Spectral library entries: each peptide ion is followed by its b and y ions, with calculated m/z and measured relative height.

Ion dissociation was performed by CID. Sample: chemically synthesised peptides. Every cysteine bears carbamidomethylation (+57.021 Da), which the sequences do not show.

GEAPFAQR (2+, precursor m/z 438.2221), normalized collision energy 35
175.119=2 = y1
187.071=39 = b2
258.108=41 = b3
261.145=1 = y4 2+
303.178=3 = y2
309.672=74 = y5 2+
345.190=77 = y6 2+
355.161=2 = b4
374.215=5 = y3
409.711=1 = y7 2+
502.230=3 = b5
521.283=4 = y4
573.267=3 = b6
618.336=100 = y5
689.373=33 = y6
701.325=4 = b7

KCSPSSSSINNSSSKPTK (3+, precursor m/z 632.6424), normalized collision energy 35
237.112=1 = b4 2+
237.158=1 = y4 2+
248.160=2 = y2
289.133=3 = b2
324.145=1 = b6 2+
324.190=1 = y6 2+
345.213=13 = y3
367.661=2 = b7 2+
367.706=2 = y7 2+
376.165=4 = b3
411.177=1 = b8 2+
424.727=2 = y8 2+
467.719=1 = b9 2+
473.218=7 = b4
473.308=7 = y4
481.749=6 = y9 2+
524.740=2 = b10 2+
538.291=5 = y10 2+
560.250=6 = b5
560.340=6 = y5
581.761=6 = b11 2+
581.807=6 = y11 2+
625.278=5 = b12 2+
625.323=5 = y12 2+
647.282=12 = b6
647.372=12 = y6
668.794=2 = b13 2+
668.839=2 = y13 2+
712.310=2 = b14 2+
712.355=2 = y14 2+
734.314=15 = b7
734.404=15 = y7
760.881=25 = y15 2+
776.357=2 = b15 2+
804.397=39 = y16 2+
821.346=10 = b8
824.883=1 = b16 2+
848.447=10 = y8
875.407=19 = b17 2+
884.413=100 = y17 2+
934.430=8 = b9
962.490=14 = y9
1048.473=3 = b10
1075.574=1 = y10
1162.516=2 = b11
1162.606=2 = y11
1249.548=1 = b12
1249.638=1 = y12
1336.580=1 = b13
1336.670=1 = y13
1423.612=2 = b14
1423.702=2 = y14
1520.755=1 = y15
1551.707=1 = b15

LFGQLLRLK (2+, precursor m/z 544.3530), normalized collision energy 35
260.197=7 = y2
261.160=21 = b2
265.195=1 = y4 2+
318.181=4 = b3
321.737=1 = y5 2+
385.766=4 = y6 2+
414.277=67 = y7 2+
414.758=67 = b7 2+
416.298=27 = y3
446.240=9 = b4
471.300=2 = b8 2+
529.382=41 = y4
559.324=6 = b5
642.466=46 = y5
672.408=5 = b6
770.525=11 = y6
827.546=100 = y7
828.509=57 = b7
941.593=20 = b8
974.615=6 = y8

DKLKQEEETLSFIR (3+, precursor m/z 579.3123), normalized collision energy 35
175.119=5 = y1
179.110=1 = b3 2+
218.139=1 = y3 2+
243.158=2 = b4 2+
244.129=6 = b2
288.203=7 = y2
307.187=1 = b5 2+
357.213=7 = b3
371.708=4 = b6 2+
433.243=3 = y7 2+
435.271=25 = y3
436.230=14 = b7 2+
485.308=9 = b4
500.751=14 = b8 2+
522.303=100 = y4
551.275=39 = b9 2+
562.285=20 = y9 2+
607.817=19 = b10 2+
613.367=6 = b5
626.314=7 = y10 2+
635.388=41 = y5
651.333=7 = b11 2+
690.362=22 = y11 2+
736.435=32 = y6
742.409=8 = b6
746.904=53 = y12 2+
781.409=6 = b13 2+
865.478=11 = y7
871.452=5 = b7
994.520=2 = y8
1000.495=5 = b8
1101.542=4 = b9
1123.563=1 = y9
1214.626=1 = b10
1251.622=1 = y10
1301.658=1 = b11

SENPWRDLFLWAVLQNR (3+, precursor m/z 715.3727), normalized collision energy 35
209.114=1 = y3 2+
289.162=13 = y2
315.190=8 = y5 2+
331.125=4 = b3
417.220=58 = y3
428.178=10 = b4
443.196=6 = b7 2+
500.290=17 = y8 2+
530.305=59 = y4
573.272=17 = b9 2+
614.257=11 = b5
629.373=78 = y5
629.814=78 = b10 2+
630.367=43 = y10 2+
687.880=87 = y11 2+
700.410=80 = y6
722.854=6 = b11 2+
758.373=67 = b12 2+
770.358=11 = b6
807.907=100 = b13 2+
864.449=80 = b14 2+
885.385=17 = b7
886.489=28 = y7
907.497=9 = y14 2+
928.478=57 = b15 2+
964.518=14 = y15 2+
985.500=25 = b16 2+
998.469=14 = b8
999.573=18 = y8
1029.039=5 = y16 2+
1145.537=7 = b9
1146.642=10 = y9
1258.621=16 = b10
1259.726=7 = y10
1374.753=1 = y11
1444.701=6 = b11
1515.738=1 = b12

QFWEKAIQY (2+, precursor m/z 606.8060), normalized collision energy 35
182.081=20 = y1
276.134=14 = b2
310.140=56 = y2
360.179=1 = b5 2+
376.203=3 = y6 2+
395.698=1 = b6 2+
423.224=8 = y3
452.240=7 = b7 2+
462.214=10 = b3
469.243=16 = y7 2+
494.261=9 = y4
516.269=100 = b8 2+
542.777=4 = y8 2+
591.256=9 = b4
622.356=26 = y5
719.351=3 = b5
751.398=23 = y6
790.388=7 = b6
903.472=59 = b7
937.478=47 = y7
1031.531=14 = b8
1084.546=2 = y8

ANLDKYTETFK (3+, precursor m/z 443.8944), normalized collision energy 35
147.113=2 = y1
186.087=21 = b2
198.118=1 = y3 2+
262.639=1 = y4 2+
271.650=2 = b5 2+
294.181=1 = y2
299.171=7 = b3
313.163=5 = y5 2+
353.182=1 = b6 2+
394.695=3 = y6 2+
395.229=20 = y3
403.706=3 = b7 2+
414.198=4 = b4
458.742=11 = y7 2+
468.227=2 = b8 2+
516.256=33 = y8 2+
518.751=1 = b9 2+
524.271=16 = y4
542.293=2 = b5
572.798=100 = y9 2+
592.285=1 = b10 2+
625.319=11 = y5
629.819=17 = y10 2+
705.357=1 = b6
788.383=3 = y6
806.404=1 = b7
916.477=1 = y7
935.447=1 = b8
1031.504=1 = y8
1036.495=1 = b9
1183.563=1 = b10

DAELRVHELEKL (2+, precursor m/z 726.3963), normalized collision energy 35
260.197=10 = y2
316.114=3 = b3
389.239=7 = y3
411.217=3 = b7 2+
429.198=2 = b4
434.250=1 = y7 2+
475.738=19 = b8 2+
502.324=12 = y4
512.301=3 = y8 2+
532.280=22 = b9 2+
568.843=21 = y9 2+
585.299=11 = b5
596.801=68 = b10 2+
631.366=12 = y5
633.364=6 = y10 2+
660.849=100 = b11 2+
668.883=80 = y11 2+
684.367=15 = b6
768.425=9 = y6
821.426=33 = b7
867.493=4 = y7
950.469=41 = b8
1023.595=4 = y8
1063.553=39 = b9
1136.679=3 = y9
1192.596=53 = b10
1265.721=1 = y10
1320.691=1 = b11
1336.758=1 = y11

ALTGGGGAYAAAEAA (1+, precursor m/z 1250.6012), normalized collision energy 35
432.209=1 = y5
457.241=1 = b6
503.246=1 = y6
514.262=1 = b7
585.299=2 = b8
666.309=2 = y7
737.346=1 = y8
748.362=7 = b9
794.368=1 = y9
819.400=18 = b10
851.389=1 = y10
890.437=19 = b11
908.411=2 = y11
961.474=9 = b12
965.432=4 = y12
1066.480=6 = y13
1090.516=70 = b13
1161.553=100 = b14
1179.564=1 = y14

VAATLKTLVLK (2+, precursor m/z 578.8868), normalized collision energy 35
171.113=4 = b2
242.150=9 = b3
260.197=16 = y2
287.202=1 = y5 2+
343.198=6 = b4
343.216=6 = b7 2+
351.250=1 = y6 2+
359.265=8 = y3
399.758=1 = b8 2+
407.792=2 = y7 2+
449.292=3 = b9 2+
456.282=10 = b5
458.315=37 = y8 2+
472.349=7 = y4
493.834=100 = y9 2+
529.353=71 = y10 2+
573.397=19 = y5
584.377=2 = b6
685.424=6 = b7
701.492=53 = y6
798.508=11 = b8
814.576=37 = y7
897.577=37 = b9
915.624=23 = y8
986.661=29 = y9
1010.661=32 = b10
1057.698=3 = y10

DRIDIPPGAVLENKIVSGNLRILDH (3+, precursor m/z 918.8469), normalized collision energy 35
271.104=2 = y2
272.135=3 = b2
307.169=1 = b5 2+
327.190=1 = y5 2+
355.695=2 = b6 2+
384.188=4 = y3
385.219=15 = b3
404.222=1 = b7 2+
468.251=13 = b9 2+
469.264=5 = y8 2+
497.272=5 = y4
500.246=99 = b4
517.785=12 = b10 2+
562.315=2 = y10 2+
574.327=6 = b11 2+
613.330=100 = b5
618.857=4 = y11 2+
638.848=4 = b12 2+
653.373=8 = y5
682.904=6 = y12 2+
710.383=12 = b6
739.926=11 = y13 2+
759.917=13 = b14 2+
766.457=6 = y6
804.447=8 = y14 2+
807.436=36 = b7
816.459=80 = b15 2+
860.989=9 = y15 2+
864.457=10 = b8
865.994=18 = b16 2+
880.500=76 = y7
909.510=7 = b17 2+
910.523=10 = y16 2+
935.495=20 = b9
937.521=31 = y8
946.042=3 = y17 2+
974.552=5 = y18 2+
1024.553=60 = y9
1034.563=38 = b10
1051.584=25 = b20 2+
1071.605=58 = y20 2+
1123.622=64 = y10
1128.147=56 = y21 2+
1129.634=50 = b21 2+
1147.647=21 = b11
1185.661=12 = y22 2+
1186.176=12 = b22 2+
1236.706=41 = y11
1242.719=62 = b23 2+
1276.690=31 = b12
1364.801=4 = y12
1390.733=11 = b13
1478.844=5 = y13
1518.828=5 = b14
1607.886=3 = y14
1631.911=1 = b15
1720.970=1 = y15
1730.980=1 = b16
1820.039=1 = y16
1875.033=1 = b18
1891.076=1 = y17
1948.097=1 = y18
1989.076=1 = b19

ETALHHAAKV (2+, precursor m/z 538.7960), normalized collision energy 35
231.098=2 = b2
246.181=13 = y2
263.161=1 = y5 2+
302.135=3 = b3
317.218=6 = y3
331.690=5 = y6 2+
388.232=13 = y7 2+
388.255=13 = y4
415.219=5 = b4
416.209=4 = b8 2+
423.751=17 = y8 2+
474.275=19 = y9 2+
480.257=100 = b9 2+
525.314=22 = y5
552.278=6 = b5
662.373=22 = y6
689.337=5 = b6
760.374=5 = b7
775.457=7 = y7
831.411=20 = b8
846.494=6 = y8
959.506=1 = b9